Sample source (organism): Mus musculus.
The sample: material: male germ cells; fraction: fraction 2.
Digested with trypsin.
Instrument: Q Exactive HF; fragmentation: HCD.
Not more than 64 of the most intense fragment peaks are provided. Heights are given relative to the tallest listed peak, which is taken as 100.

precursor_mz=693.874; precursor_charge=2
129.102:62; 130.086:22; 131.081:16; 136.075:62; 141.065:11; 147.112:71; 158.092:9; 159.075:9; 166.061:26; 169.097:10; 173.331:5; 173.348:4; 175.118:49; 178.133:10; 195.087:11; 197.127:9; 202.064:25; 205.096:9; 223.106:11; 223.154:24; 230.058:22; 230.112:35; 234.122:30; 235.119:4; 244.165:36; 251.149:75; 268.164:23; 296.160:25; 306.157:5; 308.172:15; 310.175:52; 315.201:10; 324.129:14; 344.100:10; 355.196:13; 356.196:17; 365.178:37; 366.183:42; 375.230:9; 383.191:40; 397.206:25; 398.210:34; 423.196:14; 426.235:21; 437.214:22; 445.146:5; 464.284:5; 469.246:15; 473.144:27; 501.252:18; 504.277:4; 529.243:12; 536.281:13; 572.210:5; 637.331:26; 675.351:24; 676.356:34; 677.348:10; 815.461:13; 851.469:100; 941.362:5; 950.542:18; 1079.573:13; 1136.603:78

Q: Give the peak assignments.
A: 175.12 [y1 +R] | 375.23 [y3 +VT] | 504.28 [y4 +E] | 851.47 [y7 +PHI] | 426.24 [y7++] | 950.54 [y8 +V] | 1079.57 [y9 +E] | 1136.60 [y10 +G] | 637.33 [y11++ +H] | 251.15 [b2 +LH] | 308.17 [b3 +G] | 437.21 [b4 +E] | 536.28 [b5 +V] | 158.09 [y1-NH3] | 223.15 [a2] | 324.13 [HGE internal] | 383.19 [GEVP internal] | 423.20 [HGEV internal]

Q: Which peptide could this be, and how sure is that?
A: LHGEVPHIEVTR (99%)

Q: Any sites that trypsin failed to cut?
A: Zero.